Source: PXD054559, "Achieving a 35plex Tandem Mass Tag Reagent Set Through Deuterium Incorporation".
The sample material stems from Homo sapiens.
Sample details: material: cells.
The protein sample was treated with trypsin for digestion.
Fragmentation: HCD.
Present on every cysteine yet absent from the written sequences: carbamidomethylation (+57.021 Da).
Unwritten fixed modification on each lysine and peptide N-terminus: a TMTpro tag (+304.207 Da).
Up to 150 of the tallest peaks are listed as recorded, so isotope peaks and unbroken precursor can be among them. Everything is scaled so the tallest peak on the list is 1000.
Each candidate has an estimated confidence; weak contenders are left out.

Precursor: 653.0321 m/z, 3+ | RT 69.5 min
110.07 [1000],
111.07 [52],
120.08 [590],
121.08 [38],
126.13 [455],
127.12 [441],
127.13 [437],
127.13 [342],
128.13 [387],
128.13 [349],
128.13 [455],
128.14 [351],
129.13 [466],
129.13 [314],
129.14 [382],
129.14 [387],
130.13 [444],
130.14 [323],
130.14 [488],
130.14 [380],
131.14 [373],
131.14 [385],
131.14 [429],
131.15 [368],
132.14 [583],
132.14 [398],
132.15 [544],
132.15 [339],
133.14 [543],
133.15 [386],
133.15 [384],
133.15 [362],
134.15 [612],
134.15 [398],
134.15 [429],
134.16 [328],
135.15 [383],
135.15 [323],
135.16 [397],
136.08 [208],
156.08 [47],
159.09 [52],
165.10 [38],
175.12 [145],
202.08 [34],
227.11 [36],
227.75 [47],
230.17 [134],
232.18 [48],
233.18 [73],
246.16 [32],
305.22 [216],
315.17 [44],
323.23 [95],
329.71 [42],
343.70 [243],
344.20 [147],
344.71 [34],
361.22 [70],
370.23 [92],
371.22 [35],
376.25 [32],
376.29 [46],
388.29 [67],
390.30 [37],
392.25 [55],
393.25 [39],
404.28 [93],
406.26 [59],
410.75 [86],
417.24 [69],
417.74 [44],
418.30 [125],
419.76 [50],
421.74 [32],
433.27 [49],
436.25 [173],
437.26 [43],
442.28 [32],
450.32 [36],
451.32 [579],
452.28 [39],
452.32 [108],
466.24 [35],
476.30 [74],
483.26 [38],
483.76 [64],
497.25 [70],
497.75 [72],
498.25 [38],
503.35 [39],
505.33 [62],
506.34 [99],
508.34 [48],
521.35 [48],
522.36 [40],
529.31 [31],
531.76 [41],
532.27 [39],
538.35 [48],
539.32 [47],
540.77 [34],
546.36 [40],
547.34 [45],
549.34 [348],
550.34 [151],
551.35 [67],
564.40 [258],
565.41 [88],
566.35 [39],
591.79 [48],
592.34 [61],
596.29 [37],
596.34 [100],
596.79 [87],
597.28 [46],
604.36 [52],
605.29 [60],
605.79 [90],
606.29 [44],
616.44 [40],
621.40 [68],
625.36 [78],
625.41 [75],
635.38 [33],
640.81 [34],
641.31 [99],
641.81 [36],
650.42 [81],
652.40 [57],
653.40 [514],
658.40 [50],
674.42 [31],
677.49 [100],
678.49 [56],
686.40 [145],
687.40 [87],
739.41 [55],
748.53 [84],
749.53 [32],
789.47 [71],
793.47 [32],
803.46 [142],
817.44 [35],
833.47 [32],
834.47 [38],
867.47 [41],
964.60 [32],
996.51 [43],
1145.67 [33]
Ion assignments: {"451.32": "y1", "564.40": "y2", "677.49": "y3", "748.53": "y4", "964.60": "y6", "436.25": "b1", "549.34": "b2", "686.40": "b3", "343.70": "b3++", "833.47": "b4", "417.24": "b4++", "497.25": "b5++", "540.77": "b6++", "605.29": "b7++", "640.81": "b8++", "531.76": "b6-H2O++", "596.29": "b7-H2O++", "521.35": "a2", "658.40": "a3", "110.07": "imm H", "120.08": "imm F", "305.22": "tag ion", "126.13": "reporter", "127.12": "reporter", "127.13": "reporter", "127.13": "reporter", "128.13": "reporter", "128.13": "reporter", "128.13": "reporter", "128.14": "reporter", "129.13": "reporter", "129.13": "reporter", "129.14": "reporter", "129.14": "reporter", "130.13": "reporter", "130.14": "reporter", "130.14": "reporter", "130.14": "reporter", "131.14": "reporter", "131.14": "reporter", "131.14": "reporter", "131.15": "reporter", "132.14": "reporter", "132.14": "reporter", "132.15": "reporter", "132.15": "reporter", "133.14": "reporter", "133.15": "reporter", "133.15": "reporter", "133.15": "reporter", "134.15": "reporter", "134.15": "reporter", "134.15": "reporter", "134.16": "reporter", "135.15": "reporter", "135.15": "reporter", "135.16": "reporter", "111.07": "imm H isotope", "121.08": "imm F isotope", "344.20": "b3++ isotope", "344.71": "b3++ 2nd isotope", "417.74": "b4++ isotope", "437.26": "b1 isotope", "452.32": "y1 isotope", "497.75": "b5++ isotope", "498.25": "b5++ 2nd isotope", "532.27": "b6-H2O++ isotope", "550.34": "b2 isotope", "551.35": "b2 2nd isotope", "565.41": "y2 isotope", "605.79": "b7++ isotope", "606.29": "b7++ 2nd isotope", "678.49": "y3 isotope", "687.40": "b3 isotope", "749.53": "y4 isotope"}
Sequences that fit: {"MIHFCSEALLK": "90%"}
Explained intensity: 80%
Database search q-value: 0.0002
Protein: E3 ubiquitin-protein ligase HECTD1 (HECTD1, Q9ULT8)
Residues: 551-561
Organism: Homo sapiens
Residues whose order the peaks leave open: none